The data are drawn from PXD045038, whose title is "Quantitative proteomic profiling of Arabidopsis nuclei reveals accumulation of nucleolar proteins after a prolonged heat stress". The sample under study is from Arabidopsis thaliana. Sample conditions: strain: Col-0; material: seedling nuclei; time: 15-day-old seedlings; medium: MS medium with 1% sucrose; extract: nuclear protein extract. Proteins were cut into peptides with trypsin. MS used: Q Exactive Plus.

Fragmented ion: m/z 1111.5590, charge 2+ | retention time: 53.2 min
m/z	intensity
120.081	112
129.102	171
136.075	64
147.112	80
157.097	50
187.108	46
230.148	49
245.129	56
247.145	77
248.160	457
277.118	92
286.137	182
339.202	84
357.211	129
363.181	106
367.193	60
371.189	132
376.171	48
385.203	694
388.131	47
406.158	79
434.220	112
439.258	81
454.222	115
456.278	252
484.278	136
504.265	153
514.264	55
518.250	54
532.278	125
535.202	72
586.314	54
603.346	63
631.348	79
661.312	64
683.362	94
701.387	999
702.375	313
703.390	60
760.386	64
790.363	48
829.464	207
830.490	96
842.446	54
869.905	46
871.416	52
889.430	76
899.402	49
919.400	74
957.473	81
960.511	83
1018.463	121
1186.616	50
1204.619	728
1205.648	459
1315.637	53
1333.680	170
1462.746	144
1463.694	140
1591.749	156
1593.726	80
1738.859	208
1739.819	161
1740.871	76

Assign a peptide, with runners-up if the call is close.
VGLDVFEEEPFMKPGLADTK
Reliability: 99%

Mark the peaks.
Imm-F at 120.081, a2 at 129.102, y1 at 147.112, b2 at 157.097, y2-H2O at 230.148, internal-PF at 245.129, internal-VF at 247.145, y2 at 248.160, internal-FE at 277.118, internal-GLD at 286.137, internal-PGLA at 339.202, a4 at 357.211, y3 at 363.181, b4-H2O at 367.193, b4 at 385.203, internal-EEE at 388.131, internal-FEE at 406.158, y4 at 434.220, a5 at 456.278, b5 at 484.278, internal-FEEE at 535.202, y6-H2O at 586.314, a6 at 603.346, b6 at 631.348, y7-H2O at 683.362, y7 at 701.387, b7 at 760.386, y8 at 829.464, y15(2+) at 869.905, b8-H2O at 871.416, b8 at 889.430, y9 at 960.511, b9 at 1018.463, y11-H2O at 1186.616, y11 at 1204.619, y12 at 1333.680, y13 at 1462.746, y14 at 1591.749, y15 at 1738.859